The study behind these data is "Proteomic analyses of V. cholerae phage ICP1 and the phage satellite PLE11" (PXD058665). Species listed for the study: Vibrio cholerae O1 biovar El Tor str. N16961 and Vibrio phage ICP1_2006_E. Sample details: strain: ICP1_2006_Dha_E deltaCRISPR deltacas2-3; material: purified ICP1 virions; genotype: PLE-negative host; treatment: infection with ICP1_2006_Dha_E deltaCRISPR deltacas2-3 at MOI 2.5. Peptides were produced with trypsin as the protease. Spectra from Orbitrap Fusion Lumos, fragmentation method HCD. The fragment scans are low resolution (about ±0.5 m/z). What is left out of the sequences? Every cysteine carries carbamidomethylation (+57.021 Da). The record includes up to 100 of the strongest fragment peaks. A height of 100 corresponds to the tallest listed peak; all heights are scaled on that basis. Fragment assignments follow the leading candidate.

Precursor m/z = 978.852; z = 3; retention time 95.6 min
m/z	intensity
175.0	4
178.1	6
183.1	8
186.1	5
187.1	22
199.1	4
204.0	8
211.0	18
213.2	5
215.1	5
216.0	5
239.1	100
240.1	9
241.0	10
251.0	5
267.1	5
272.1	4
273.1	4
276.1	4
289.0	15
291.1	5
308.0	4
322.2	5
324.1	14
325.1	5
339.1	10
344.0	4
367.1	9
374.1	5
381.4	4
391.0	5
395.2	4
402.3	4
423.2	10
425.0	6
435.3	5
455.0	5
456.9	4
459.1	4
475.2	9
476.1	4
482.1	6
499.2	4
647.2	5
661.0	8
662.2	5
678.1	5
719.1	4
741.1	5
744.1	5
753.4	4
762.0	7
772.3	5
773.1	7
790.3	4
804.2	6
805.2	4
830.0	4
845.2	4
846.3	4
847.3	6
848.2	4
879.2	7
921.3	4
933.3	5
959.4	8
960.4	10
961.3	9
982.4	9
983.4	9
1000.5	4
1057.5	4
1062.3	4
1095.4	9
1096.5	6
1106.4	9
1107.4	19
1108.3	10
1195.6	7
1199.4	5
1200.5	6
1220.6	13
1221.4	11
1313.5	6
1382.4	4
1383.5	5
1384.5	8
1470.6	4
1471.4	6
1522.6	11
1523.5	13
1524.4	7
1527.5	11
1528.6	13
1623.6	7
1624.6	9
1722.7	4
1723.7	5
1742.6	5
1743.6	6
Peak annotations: 204.0 y2, 367.1 y3, 804.2 y7, 933.3 y8, 1062.3 y9, 1199.4 y10, 1522.6 y13, 1722.7 y15, 339.1 b3, 499.2 b4, 790.3 b6, 1000.5 b8, 187.1 y2-NH3, 322.2 b3-NH3, 482.1 b4-NH3, 772.3 b6-H2O, 982.4 b8-H2O, 983.4 b8-NH3, 1095.4 b9-H2O, 1195.6 b10-NH3, 959.4 y17-NH3++ or y17-H2O++, 805.2 y7 M+1
Suggested sequence: QPICQYPLIVVTPILHEEHNSVYGK
Confidence: firm, 99%
Not ruled out: none
Modifications: only the fixed ones | Molecular formula: C134H208N34O38S | Intensity explained: 21% | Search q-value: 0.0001 | From protein: Uncharacterized protein ORF85 (ORF85, F1D1A7) | Observed mass: 2933.534 Da